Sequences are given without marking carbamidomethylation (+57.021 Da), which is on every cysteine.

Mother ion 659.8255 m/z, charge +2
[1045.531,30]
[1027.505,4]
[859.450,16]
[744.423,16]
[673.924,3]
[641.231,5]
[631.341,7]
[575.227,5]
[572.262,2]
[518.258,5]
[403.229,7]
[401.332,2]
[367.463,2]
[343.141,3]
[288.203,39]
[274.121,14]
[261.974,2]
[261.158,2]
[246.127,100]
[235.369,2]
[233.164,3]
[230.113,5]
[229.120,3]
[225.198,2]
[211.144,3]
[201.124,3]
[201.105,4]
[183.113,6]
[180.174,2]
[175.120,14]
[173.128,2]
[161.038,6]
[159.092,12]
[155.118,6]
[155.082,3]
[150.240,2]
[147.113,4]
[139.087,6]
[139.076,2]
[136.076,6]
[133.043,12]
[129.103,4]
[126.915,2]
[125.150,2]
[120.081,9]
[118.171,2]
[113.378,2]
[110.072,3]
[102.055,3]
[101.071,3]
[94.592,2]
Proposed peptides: {"CIWDLIDDLR": "high"}
Elemental formula: C58H91N15O18S
Theoretical neutral mass: 1317.6387 Da
Error: -1.7 ppm
Precursor neutral mass: 1317.636 Da
Ions assigned: 175.120 y1; 288.203 y2; 403.229 y3; 518.258 y4; 631.341 y5; 744.423 y6; 859.450 y7; 1045.531 y8; 274.121 b2; 575.227 b4; 133.043 a1; 246.127 a2; 201.124 int(DL-28); 229.120 int(DL); 159.092 Imm-W

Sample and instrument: Organism: Canis lupus familiaris. Sample conditions: strain: adipose-derived mesenchymal stem cells; material: secretome (conditioned culture medium); health: healthy donor; medium: serum-free DMEM low glucose, 48 h; extract: TCA/deoxycholate protein precipitation, trypsin digest. The enzyme used for digestion was trypsin. Recorded on Q Exactive Plus.